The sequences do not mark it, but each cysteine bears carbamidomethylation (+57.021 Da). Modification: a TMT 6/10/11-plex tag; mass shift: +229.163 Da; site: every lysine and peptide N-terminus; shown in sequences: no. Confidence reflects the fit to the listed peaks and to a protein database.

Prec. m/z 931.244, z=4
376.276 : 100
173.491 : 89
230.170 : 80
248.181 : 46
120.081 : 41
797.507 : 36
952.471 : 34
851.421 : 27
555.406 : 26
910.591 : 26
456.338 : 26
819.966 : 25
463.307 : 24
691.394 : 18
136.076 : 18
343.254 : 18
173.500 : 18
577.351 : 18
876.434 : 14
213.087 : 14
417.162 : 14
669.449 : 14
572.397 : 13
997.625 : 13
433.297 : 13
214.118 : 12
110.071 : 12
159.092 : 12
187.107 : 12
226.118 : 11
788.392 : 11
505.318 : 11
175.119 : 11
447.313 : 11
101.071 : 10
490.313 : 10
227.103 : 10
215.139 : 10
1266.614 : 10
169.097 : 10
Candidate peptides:
1) ILVNQLSVDDVNVLTCATGTLSNLTCNNSK [strong]
Modifications: only the fixed ones; Monoisotopic mass: 3720.9432 Da; Intensity explained: 57%; Bond coverage: 13 of 29; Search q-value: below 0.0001; Measured neutral mass: 3720.947 Da; Order not shown by the fragments: V8-L24
Interpreted peaks: 101.07: imm(Q), 169.10: int SV-H2O, 187.11: int SV, 214.12: int VN, 215.14: int LT, 230.17: intact tag, 343.25: b(1), 376.28: y(1), 417.16: int SVDD, 456.34: b(2), 463.31: y(2), 555.41: b(3), 577.35: y(3), 669.45: b(4), 691.39: y(4), 797.51: b(5), 851.42: y(5), 910.59: b(6), 952.47: y(6), 997.63: b(7)

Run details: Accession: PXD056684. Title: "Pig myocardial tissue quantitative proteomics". Organism of origin: Sus scrofa domesticus. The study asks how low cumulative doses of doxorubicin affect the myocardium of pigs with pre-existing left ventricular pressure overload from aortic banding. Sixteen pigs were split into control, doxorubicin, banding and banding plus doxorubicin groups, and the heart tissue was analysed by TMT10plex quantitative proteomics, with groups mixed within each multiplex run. The sample: strain: Large White; material: myocardial tissue. Digested with trypsin. Instrument and fragmentation method: Orbitrap Fusion, HCD.